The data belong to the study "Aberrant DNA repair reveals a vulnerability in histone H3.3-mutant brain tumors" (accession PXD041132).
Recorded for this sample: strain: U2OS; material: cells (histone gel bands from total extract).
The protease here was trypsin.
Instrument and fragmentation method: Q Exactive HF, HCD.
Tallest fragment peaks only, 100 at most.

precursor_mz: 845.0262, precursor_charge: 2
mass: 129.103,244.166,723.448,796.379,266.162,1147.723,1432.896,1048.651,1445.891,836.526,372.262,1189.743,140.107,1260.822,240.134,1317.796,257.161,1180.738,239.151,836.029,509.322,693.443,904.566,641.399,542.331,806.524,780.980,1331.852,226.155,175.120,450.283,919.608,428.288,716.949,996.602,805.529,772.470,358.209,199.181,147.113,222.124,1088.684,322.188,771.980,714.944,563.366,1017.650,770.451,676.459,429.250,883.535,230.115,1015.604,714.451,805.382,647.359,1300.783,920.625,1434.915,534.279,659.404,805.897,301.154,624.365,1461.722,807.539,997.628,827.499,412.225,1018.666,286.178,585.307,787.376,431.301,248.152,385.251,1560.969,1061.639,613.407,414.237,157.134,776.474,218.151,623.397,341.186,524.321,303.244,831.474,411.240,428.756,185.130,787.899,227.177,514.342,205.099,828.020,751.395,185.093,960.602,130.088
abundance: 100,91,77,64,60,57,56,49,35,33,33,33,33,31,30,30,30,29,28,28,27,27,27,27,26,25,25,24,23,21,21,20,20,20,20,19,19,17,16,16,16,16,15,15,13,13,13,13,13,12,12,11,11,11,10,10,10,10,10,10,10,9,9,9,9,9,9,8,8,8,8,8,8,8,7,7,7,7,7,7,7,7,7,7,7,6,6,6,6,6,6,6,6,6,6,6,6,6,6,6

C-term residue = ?
Lysine (K).

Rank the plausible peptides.
KQTALVELLK[Propionyl]HKPK (strong)

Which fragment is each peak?
147.11 is y(1), 244.17 is y(2), 372.26 is y(3), 509.32 is y(4), 693.44 is y(5), 806.52 is y(6), 919.61 is y(7), 1048.65 is y(8), 1147.72 is y(9), 1260.82 is y(10), 1331.85 is y(11), 1432.90 is y(12), 716.95 is y(12) 2+, 1560.97 is y(13), 780.98 is y(13) 2+, 257.16 is b(2), 358.21 is b(3), 429.25 is b(4), 542.33 is b(5), 641.40 is b(6), 770.45 is b(7), 883.54 is b(8), 996.60 is b(9), 1180.74 is b(10), 1317.80 is b(11), 659.40 is b(11) 2+, 1445.89 is b(12), 723.45 is b(12) 2+, 771.98 is b(13) 2+, 129.10 is y(1)-H2O, 130.09 is y(1)-NH3, 226.16 is y(2)-H2O, 772.47 is y(13)-NH3 2+, 239.15 is b(2)-H2O, 240.13 is b(2)-NH3, 341.19 is b(3)-NH3, 411.24 is b(4)-H2O, 412.23 is b(4)-NH3, 524.32 is b(5)-H2O, 623.40 is b(6)-H2O, 624.37 is b(6)-NH3, 1300.78 is b(11)-NH3, 714.45 is b(12)-H2O 2+, 714.94 is b(12)-NH3 2+, 613.41 is a(6), 836.03 is precursor-H2O 2+, 836.53 is precursor-NH3 2+, 157.13 is AL-CO internal, 185.13 is AL internal, 199.18 is LL-CO internal, 227.18 is LL internal, 230.12 is QT internal, 266.16 is HK internal, 286.18 is TAL internal, 301.15 is QTA internal, 322.19 is K[Propionyl]H internal, 414.24 is QTAL internal, 450.28 is K[Propionyl]HK internal, 563.37 is LK[Propionyl]HK internal

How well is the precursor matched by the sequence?
The computed m/z is 845.0247; the error is therefore +1.8 ppm.

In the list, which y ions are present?
y1, y2, y3, y4, y5, y6, y7, y8, y9, y10, y11, y12 and y13.

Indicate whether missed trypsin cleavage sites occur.
Yes; the enzyme missed 1, after K1.

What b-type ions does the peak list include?
b2, b3, b4, b5, b6, b7, b8, b9, b10, b11, b12 and b13.